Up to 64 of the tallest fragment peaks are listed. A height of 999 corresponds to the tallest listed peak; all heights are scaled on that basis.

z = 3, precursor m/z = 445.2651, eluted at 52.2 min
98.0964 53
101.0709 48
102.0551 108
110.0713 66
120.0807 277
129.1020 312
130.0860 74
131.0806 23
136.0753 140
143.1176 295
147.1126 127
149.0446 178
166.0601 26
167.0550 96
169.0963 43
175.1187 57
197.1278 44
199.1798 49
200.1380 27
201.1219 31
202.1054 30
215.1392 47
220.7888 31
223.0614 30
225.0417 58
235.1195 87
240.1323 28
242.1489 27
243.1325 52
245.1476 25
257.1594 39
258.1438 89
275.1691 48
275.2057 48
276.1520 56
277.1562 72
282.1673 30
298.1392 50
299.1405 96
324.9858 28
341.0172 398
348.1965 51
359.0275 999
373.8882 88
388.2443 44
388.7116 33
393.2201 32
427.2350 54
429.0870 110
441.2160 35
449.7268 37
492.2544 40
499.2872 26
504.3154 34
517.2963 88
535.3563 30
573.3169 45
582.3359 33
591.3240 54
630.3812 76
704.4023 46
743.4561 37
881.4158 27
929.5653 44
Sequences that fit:
* (+57.02)-LPHSVLLEIQK	0.75
* LPH(+57.02)SVLLEIQK	0.10
The fragments leave the site open.
Organism: Homo sapiens | Measured neutral mass: 1332.773 Da
Peak identities for the first candidate: 101.0709 = imm Q, 102.0551 = imm E, 110.0713 = imm H, 129.1020 = y1-H2O, 130.0860 = y1-NH3, 143.1176 = a1, 147.1126 = y1, 257.1594 = y2-H2O, 258.1438 = y2-NH3, 275.1691 = y2, 492.2544 = b4, 499.2872 = y4-H2O, 517.2963 = y4, 573.3169 = b5-H2O, 582.3359 = y10^2, 591.3240 = b5, 630.3812 = y5, 704.4023 = b6, 743.4561 = y6, 929.5653 = y8

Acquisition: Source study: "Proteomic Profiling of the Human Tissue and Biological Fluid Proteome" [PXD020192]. The sample was taken from Homo sapiens. Sample conditions: material: medulla oblongata; clinical group: normal. Cleaved with trypsin. Mass spectrometer: Q Exactive HF. Fragmentation method: HCD.